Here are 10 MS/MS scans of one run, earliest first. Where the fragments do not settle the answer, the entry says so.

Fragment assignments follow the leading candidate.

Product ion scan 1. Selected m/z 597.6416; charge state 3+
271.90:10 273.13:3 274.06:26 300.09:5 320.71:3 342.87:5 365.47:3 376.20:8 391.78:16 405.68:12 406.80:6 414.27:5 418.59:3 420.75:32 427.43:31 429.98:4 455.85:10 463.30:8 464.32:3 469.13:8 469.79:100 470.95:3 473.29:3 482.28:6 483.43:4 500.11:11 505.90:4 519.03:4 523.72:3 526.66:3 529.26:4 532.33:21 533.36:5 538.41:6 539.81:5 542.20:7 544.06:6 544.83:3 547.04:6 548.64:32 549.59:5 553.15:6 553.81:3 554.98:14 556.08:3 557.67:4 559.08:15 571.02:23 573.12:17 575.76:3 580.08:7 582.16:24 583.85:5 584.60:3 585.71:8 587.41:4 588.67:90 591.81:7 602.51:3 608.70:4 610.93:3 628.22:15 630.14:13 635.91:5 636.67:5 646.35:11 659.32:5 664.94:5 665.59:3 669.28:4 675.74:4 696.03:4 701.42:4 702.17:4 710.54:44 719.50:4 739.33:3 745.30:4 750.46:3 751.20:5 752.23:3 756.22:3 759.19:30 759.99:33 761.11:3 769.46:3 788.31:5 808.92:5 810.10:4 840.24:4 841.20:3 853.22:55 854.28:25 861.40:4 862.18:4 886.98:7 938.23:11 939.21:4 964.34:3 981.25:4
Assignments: 274.06 [y2 +VR]; 500.11 [y4 +PE]; 571.02 [y5 +A]; 628.22 [y6 +G]; 756.22 [y7 +Q]; 853.22 [y8 +P]; 427.43 [y8^2]; 981.25 [y9 +Q]; 405.68 [b5^2]; 938.23 [b6 +Q]; 469.79 [b6^2]; 582.16 [b8^2 +PQ]; 646.35 [b10^2 +GA]; 759.19 [b12^2 +PE]; 542.20 [b3-H3PO4]; 271.90 [b3-H3PO4^2]; 420.75 [b6-H3PO4^2]; 469.13 [b7-H3PO4^2]; 573.12 [b8-H2O^2]; 710.54 [b12-H3PO4^2]; 759.99 [b13-H3PO4^2]; 854.28 [y8 iso1]; 939.21 [b6 iso1]
Leading candidate: [TMT6plex]-RSS[Phospho]GLQPQGAPEVR
Est. probability: 80%
Also possible: [TMT6plex]-RS[Phospho]SGLQPQGAPEVR (confidence 20%)
Measured neutral mass: 1789.903 Da

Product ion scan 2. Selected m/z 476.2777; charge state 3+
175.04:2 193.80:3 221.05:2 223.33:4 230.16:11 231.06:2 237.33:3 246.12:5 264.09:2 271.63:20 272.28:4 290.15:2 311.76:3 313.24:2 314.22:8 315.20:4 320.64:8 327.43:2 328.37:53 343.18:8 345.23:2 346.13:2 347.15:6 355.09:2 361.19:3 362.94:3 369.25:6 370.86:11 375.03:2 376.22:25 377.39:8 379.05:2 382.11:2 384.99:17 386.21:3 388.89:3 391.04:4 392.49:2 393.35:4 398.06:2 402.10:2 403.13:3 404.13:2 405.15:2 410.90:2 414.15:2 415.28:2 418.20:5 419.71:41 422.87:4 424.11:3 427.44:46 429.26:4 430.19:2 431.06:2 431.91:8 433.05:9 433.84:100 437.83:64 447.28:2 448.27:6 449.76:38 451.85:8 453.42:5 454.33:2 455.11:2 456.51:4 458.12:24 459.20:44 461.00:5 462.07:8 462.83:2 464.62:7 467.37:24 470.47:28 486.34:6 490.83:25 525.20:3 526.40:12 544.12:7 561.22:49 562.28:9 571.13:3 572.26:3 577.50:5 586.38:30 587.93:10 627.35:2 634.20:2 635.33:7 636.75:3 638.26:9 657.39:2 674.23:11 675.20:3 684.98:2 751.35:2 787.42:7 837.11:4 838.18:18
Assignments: 376.22 [y1 +K[TMT6plex]]; 561.22 [y3 +NA]; 674.23 [y4 +L]; 787.42 [y5 +L]; 433.84 [b5^2]; 490.83 [b6^2 +N]; 526.40 [b7^2 +A]; 271.63 [b3-H3PO4^2]; 328.37 [b4-H3PO4^2]; 384.99 [b5-H3PO4^2]; 470.47 [prec-H2O^3]; 562.28 [y3 iso1]; 675.20 [y4 iso1]
Leading candidate: [TMT6plex]-RSS[Phospho]LLNAK[TMT6plex]
Est. probability: 50%
Also possible: [TMT6plex]-RS[Phospho]SLLNAK[TMT6plex] (confidence 45%)
Measured neutral mass: 1425.811 Da

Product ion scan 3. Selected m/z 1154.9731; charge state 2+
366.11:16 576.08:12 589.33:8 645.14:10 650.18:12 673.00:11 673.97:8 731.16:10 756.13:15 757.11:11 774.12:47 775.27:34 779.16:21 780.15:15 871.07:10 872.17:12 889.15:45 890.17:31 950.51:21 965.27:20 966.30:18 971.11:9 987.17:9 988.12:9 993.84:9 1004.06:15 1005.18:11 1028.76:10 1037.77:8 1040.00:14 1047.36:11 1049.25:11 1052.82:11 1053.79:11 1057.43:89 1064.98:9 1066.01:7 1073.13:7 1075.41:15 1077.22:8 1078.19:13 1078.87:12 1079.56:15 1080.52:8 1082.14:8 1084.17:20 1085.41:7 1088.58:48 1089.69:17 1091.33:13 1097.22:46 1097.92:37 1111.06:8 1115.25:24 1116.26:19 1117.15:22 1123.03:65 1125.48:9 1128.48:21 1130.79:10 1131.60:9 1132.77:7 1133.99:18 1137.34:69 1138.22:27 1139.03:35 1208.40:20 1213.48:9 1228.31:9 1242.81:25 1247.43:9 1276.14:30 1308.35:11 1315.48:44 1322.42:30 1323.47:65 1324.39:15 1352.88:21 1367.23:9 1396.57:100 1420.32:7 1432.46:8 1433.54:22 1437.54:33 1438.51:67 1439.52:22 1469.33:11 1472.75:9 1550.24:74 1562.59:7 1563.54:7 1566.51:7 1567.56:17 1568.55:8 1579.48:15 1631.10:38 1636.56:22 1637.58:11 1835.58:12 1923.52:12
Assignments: 576.08 [y5]; 872.17 [y7 +ES[Phospho]]; 987.17 [y8 +D]; 673.00 [y11^2 +IED]; 650.18 [b4]; 779.16 [b5 +E]; 965.27 [b7 +GE]; 1322.42 [b10 +IED]; 1437.54 [b11 +D]; 1566.51 [b12 +E]; 1213.48 [y10-H2O]; 1432.46 [y13-H3PO4]
Leading candidate: [TMT6plex]-FSGEEGEIEDDES[Phospho]GTENR
Est. probability: 70%
Also possible: [TMT6plex]-FSGEEGEIEDDESGT[Phospho]ENR (confidence 20%)
Measured neutral mass: 2307.932 Da

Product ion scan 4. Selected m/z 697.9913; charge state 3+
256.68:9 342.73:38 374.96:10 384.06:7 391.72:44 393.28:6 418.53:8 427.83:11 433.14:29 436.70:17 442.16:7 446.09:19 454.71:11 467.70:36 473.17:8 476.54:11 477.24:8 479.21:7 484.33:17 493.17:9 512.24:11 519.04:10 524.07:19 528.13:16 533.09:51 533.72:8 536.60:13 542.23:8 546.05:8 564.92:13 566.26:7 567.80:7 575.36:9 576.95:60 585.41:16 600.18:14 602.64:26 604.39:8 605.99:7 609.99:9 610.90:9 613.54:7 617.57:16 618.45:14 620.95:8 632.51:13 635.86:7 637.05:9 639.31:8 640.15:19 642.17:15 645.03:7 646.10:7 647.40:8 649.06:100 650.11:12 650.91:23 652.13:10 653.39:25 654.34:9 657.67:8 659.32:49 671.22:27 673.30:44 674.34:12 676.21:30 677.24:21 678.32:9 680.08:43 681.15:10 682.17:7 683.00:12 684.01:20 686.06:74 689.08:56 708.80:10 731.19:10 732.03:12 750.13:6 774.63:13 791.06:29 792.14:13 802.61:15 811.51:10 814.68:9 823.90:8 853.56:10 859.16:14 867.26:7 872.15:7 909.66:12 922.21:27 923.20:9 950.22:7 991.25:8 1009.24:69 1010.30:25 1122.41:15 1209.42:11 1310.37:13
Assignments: 374.96 [y3 +SIR]; 446.09 [y4 +A]; 676.21 [y6 +TE]; 791.06 [y7 +D]; 922.21 [y8 +M]; 1009.24 [y9 +S]; 1122.41 [y10 +I]; 1209.42 [y11 +S]; 1310.37 [y12 +T]; 391.72 [b5^2]; 442.16 [b6^2 +T]; 542.23 [b8^2 +SI]; 708.80 [b11^2 +SMD]; 823.90 [b13^2 +TE]; 859.16 [b14^2 +A]; 991.25 [y9-H2O]; 256.68 [b3-H3PO4^2]; 649.06 [b4-H2O]; 342.73 [b5-H3PO4^2]; 393.28 [b6-H3PO4^2]; 872.15 [b7-H3PO4]; 436.70 [b7-H3PO4^2]; 493.17 [b8-H3PO4^2]; 533.09 [b8-H2O^2]; 536.60 [b9-H3PO4^2]; 642.17 [b10-H2O^2]; 750.13 [b12-H2O^2]; 774.63 [b13-H3PO4^2]; 814.68 [b13-H2O^2]; 950.22 [b16-H2O^2]; 792.14 [y7 iso1]; 923.20 [y8 iso1]; 1010.30 [y9 iso1]
Leading candidate: [TMT6plex]-RGS[Phospho]GDTSISMDTEASIR
Est. probability: 99%
Also possible: n/a
Theoretical neutral mass: 2090.9507 Da
Bonds covered: 9 of 16
Measured neutral mass: 2090.952 Da

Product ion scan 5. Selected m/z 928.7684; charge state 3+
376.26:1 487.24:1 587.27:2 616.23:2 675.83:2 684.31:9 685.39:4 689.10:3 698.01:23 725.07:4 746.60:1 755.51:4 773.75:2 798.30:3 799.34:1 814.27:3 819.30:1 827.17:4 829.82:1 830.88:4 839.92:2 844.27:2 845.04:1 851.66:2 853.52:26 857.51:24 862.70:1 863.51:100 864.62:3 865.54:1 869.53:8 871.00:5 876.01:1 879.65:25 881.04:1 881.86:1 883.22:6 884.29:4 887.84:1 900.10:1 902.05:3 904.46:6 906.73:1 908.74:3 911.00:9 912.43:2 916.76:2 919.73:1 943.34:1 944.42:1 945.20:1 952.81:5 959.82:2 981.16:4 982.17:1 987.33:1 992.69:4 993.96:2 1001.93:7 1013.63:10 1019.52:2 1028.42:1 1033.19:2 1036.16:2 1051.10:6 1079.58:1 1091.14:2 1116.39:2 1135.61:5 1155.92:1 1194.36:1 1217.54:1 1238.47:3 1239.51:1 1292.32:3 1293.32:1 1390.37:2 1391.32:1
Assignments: 684.31 [y4]; 798.30 [y5 +N]; 698.01 [y10^2]; 755.51 [y11^2 +D]; 853.52 [y13^2 +PV]; 993.96 [b14^2]; 952.81 [y15-H3PO4^2]; 814.27 [b5-H3PO4]; 725.07 [b10-H3PO4^2]; 799.34 [y5 iso1]
Leading candidate: [TMT6plex]-QEES[Phospho]ES[Phospho]PVDRPLTENPPNK[TMT6plex]
Est. probability: 99%
Also possible: n/a
Theoretical neutral mass: 2783.2822 Da
Bonds covered: 5 of 18
Measured neutral mass: 2783.283 Da

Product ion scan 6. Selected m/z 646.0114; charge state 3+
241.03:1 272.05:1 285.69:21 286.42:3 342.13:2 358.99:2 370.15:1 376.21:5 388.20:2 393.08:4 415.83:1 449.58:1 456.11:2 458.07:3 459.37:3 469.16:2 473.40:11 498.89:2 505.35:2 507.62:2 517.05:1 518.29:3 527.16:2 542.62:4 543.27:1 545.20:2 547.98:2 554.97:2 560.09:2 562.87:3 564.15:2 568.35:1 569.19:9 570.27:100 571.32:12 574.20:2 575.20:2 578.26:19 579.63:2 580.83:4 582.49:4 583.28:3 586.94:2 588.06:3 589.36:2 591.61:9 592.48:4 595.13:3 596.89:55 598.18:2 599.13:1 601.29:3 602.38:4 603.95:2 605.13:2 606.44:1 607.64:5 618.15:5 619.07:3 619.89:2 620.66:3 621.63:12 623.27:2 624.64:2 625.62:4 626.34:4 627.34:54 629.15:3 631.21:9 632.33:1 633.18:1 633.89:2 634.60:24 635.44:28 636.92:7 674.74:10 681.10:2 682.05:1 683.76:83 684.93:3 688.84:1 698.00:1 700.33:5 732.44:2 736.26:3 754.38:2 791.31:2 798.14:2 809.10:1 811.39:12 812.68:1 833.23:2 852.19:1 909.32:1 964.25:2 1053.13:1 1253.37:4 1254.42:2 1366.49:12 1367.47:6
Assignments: 376.21 [y1 +K[TMT6plex]]; 473.40 [y2 +P]; 570.27 [y3 +P]; 285.69 [y3^2]; 388.20 [b2 +[TMT6plex]-TG]; 459.37 [b3 +A]; 631.21 [b5 +TA]; 527.16 [b9^2]; 591.61 [b10^2 +E]; 1253.37 [b11 +A]; 627.34 [b11^2]; 1366.49 [b12 +L]; 683.76 [b12^2]; 700.33 [b6-H3PO4]; 542.62 [b10-H3PO4^2]; 578.26 [b11-H3PO4^2]; 634.60 [b12-H3PO4^2]; 674.74 [b12-H2O^2]; 571.32 [y3 iso1]; 632.33 [b5 iso1]; 1254.42 [b11 iso1]; 1367.47 [b12 iso1]
Leading candidate: [TMT6plex]-TGATAS[Phospho]PSAEALPPK[TMT6plex]
Est. probability: 95%
Also possible: n/a
Theoretical neutral mass: 1935.0120 Da
Bonds covered: 9 of 14
Measured neutral mass: 1935.012 Da

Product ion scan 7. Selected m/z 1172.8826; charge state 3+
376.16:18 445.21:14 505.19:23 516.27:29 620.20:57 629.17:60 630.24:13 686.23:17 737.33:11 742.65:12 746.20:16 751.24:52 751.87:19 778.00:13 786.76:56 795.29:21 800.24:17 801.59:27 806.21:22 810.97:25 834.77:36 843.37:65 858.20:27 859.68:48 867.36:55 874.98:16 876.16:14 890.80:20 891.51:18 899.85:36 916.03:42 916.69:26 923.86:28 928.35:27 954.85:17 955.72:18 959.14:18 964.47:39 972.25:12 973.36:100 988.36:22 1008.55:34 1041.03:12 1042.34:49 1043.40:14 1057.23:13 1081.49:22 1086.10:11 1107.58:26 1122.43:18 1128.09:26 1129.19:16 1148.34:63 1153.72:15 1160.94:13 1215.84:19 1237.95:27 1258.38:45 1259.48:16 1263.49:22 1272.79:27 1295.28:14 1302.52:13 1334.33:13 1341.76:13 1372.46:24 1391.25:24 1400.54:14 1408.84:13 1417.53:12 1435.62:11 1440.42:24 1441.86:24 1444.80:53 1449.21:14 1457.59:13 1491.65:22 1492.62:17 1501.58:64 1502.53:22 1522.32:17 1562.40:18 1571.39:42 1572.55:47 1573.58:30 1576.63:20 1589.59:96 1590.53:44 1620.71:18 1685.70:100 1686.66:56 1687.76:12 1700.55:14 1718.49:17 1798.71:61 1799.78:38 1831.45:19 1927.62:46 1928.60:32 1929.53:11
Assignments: 376.16 [y1 +K[TMT6plex]]; 505.19 [y2 +E]; 620.20 [y3 +D]; 806.21 [y5 +SV]; 973.36 [y6 +S[Phospho]]; 1302.52 [y9 +DTL]; 1417.53 [y10 +D]; 1589.59 [y12 +GD]; 795.29 [y12^2]; 1718.49 [y13 +E]; 859.68 [y13^2]; 916.03 [y14^2 +L]; 1008.55 [y16^2 +AL]; 1237.95 [y20^2]; 1444.80 [y24^2]; 445.21 [b2 +[TMT6plex]-SQ]; 629.17 [b4 +AL]; 686.23 [b5 +G]; 800.24 [b6 +N]; 928.35 [b7 +Q]; 1042.34 [b8 +N]; 1258.38 [b10 +SE]; 1372.46 [b11 +N]; 1501.58 [b12 +E]; 1572.55 [b13 +A]; 1685.70 [b14 +L]; 843.37 [b14^2]; 1798.71 [b15 +L]; 899.85 [b15^2]; 964.47 [b16^2 +E]; 1215.84 [b21^2]; 1449.21 [b25^2]; 1571.39 [b27^2 +DE]; 988.36 [y7-H3PO4]; 746.20 [y12-H3PO4^2]; 1700.55 [y13-H2O]; 867.36 [y14-H3PO4^2]; 923.86 [y15-H3PO4^2]; 1435.62 [y24-H2O^2]; 890.80 [b15-H2O^2]; 1263.49 [b22-H2O^2]; 1457.59 [b26-H3PO4^2]; 630.24 [b4 iso1]; 1043.40 [b8 iso1]; 1259.48 [b10 iso1]; 1502.53 [b12 iso1]; 1573.58 [b13 iso1]; 1590.53 [y12 iso1]; 1686.66 [b14 iso1]; 1799.78 [b15 iso1]
Leading candidate: [TMT6plex]-SQALGNQNSENEALLEGDDDTLS[Phospho]SVDEK[TMT6plex]
Est. probability: 75%
Also possible: [TMT6plex]-SQALGNQNSENEALLEGDDDTLSS[Phospho]VDEK[TMT6plex] (confidence 20%)
Measured neutral mass: 3515.626 Da

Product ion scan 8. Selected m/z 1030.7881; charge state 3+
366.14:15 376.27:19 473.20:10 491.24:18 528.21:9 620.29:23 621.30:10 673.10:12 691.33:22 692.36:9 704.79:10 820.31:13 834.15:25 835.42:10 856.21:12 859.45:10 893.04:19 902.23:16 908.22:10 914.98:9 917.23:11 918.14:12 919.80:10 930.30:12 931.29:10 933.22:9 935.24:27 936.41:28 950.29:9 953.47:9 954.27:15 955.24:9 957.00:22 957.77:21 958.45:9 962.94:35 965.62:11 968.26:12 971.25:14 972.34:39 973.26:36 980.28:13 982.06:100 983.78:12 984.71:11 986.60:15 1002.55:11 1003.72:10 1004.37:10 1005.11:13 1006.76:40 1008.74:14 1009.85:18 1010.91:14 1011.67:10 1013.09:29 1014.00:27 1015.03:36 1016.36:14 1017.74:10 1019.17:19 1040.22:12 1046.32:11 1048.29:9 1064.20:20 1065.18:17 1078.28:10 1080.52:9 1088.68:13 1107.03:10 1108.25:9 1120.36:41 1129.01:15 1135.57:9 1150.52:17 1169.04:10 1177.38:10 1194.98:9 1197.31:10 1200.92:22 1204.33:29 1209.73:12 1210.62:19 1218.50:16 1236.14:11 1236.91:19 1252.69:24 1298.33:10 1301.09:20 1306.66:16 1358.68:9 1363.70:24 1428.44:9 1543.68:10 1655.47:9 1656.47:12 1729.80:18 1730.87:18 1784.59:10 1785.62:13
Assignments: 376.27 [y1 +K[TMT6plex]]; 491.24 [y2 +D]; 620.29 [y3 +E]; 691.33 [y4 +A]; 820.31 [y5 +E]; 935.24 [y6 +D]; 1064.20 [y7 +E]; 1177.38 [y8 +I]; 1306.66 [y9 +E]; 1040.22 [b7]; 1298.33 [b9 +EE]; 1655.47 [b12 +EDL]; 1784.59 [b13 +E]; 893.04 [b13^2]; 1078.28 [b16^2 +EIE]; 1236.14 [b19^2 +DEA]; 473.20 [y2-H2O]; 908.22 [b14-H3PO4^2]; 621.30 [y3 iso1]; 692.36 [y4 iso1]; 1065.18 [y7 iso1]; 1785.62 [b13 iso1]
Leading candidate: [TMT6plex]-LSEQS[Phospho]GEEEEDLEEIEDEAEDK[TMT6plex]
Est. probability: 50%
Also possible: [TMT6plex]-LS[Phospho]EQSGEEEEDLEEIEDEAEDK[TMT6plex] (confidence 40%)
Measured neutral mass: 3089.342 Da

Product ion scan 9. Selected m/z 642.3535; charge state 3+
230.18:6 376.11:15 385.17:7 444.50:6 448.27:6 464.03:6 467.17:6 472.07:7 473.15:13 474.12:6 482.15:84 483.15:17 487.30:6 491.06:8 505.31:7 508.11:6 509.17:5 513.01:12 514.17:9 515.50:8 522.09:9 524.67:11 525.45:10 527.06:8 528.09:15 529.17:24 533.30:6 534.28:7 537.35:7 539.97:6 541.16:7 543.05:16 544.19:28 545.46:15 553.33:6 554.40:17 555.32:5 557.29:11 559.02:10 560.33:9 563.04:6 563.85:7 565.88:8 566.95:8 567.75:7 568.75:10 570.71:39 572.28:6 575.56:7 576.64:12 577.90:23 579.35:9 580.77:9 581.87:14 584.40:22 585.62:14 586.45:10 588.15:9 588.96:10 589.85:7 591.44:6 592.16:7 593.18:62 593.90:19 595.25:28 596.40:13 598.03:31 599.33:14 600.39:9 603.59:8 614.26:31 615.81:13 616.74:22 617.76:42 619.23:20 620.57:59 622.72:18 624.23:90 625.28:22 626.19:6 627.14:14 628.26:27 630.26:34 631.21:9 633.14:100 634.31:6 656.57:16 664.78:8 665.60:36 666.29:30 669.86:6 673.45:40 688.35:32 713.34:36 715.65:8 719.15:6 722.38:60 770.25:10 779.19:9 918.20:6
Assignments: 385.17 [y3 +PLR]; 482.15 [y4 +P]; 595.25 [y5 +L]; 666.29 [y6 +A]; 570.71 [y10^2]; 619.23 [y11^2 +P]; 473.15 [b3 +[TMT6plex]-SGV]; 688.35 [b6 +GTG]; 630.26 [b11^2]; 665.60 [b12^2 +A]; 722.38 [b13^2 +L]; 524.67 [b10-H3PO4^2]; 616.74 [b12-H3PO4^2]; 673.45 [b13-H3PO4^2]; 713.34 [b13-H2O^2]; 522.09 [y9^2 or y10-H3PO4^2]; 483.15 [y4 iso1]; 596.40 [y5 iso1]
Leading candidate: [TMT6plex]-SGVGTGPPS[Phospho]PIALPPLR
Est. probability: 90%
Also possible: n/a
Theoretical neutral mass: 1924.0386 Da
Bonds covered: 7 of 16
Measured neutral mass: 1924.039 Da

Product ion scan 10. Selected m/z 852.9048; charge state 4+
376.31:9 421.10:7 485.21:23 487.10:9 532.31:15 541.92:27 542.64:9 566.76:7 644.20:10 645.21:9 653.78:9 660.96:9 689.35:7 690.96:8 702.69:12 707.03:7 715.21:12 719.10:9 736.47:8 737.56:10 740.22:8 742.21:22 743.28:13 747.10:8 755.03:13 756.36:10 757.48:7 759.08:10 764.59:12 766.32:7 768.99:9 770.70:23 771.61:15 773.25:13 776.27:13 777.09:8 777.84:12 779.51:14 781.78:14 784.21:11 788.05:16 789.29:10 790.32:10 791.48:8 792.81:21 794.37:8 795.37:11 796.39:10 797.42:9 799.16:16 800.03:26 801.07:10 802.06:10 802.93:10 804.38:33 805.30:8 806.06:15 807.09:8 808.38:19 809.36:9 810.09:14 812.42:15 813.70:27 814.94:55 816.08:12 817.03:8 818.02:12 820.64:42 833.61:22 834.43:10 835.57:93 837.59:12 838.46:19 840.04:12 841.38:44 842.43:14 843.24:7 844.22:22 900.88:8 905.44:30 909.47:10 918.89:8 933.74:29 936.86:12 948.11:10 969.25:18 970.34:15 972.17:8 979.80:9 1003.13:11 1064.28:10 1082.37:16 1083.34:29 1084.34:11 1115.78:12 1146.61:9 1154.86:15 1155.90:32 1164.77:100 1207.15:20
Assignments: 487.10 [y5]; 689.35 [y7 +TT]; 1003.13 [y9 +FS[Phospho]]; 742.21 [b6]; 841.38 [b7 +V]; 421.10 [b7^2]; 969.25 [b8 +Q]; 1082.37 [b9 +L]; 485.21 [a3 or b8^2]; 743.28 [b6 iso1]; 842.43 [b7 iso1]
Leading candidate: [TMT6plex]-VALGDGVQLPPGDYSTT[Phospho]PGGTLFS[Phospho]TTPGGTR
Est. probability: 15%
Also possible: [TMT6plex]-VALGDGVQLPPGDYSTT[Phospho]PGGTLFSTT[Phospho]PGGTR (confidence 15%); [TMT6plex]-VALGDGVQLPPGDYSTTPGGT[Phospho]LFS[Phospho]TTPGGTR (confidence 10%); [TMT6plex]-VALGDGVQLPPGDYSTT[Phospho]PGGT[Phospho]LFSTTPGGTR (confidence 5%)
Measured neutral mass: 3407.590 Da

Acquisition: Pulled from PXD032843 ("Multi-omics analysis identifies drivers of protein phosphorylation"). The biological source of the sample is Mus musculus. The sample: strain: Collaborative Cross strains (mixed in multiplex); material: liver; treatment: fasted 6 hours; extract: Fe-NTA phosphopeptide enrichment; multiplexed samples: male and female mice of 58 Collaborative Cross strains plus pooled reference. The protein sample was treated with trypsin for digestion. Precursors were fragmented using CID. Expect fragment mass errors of up to 0.5 m/z.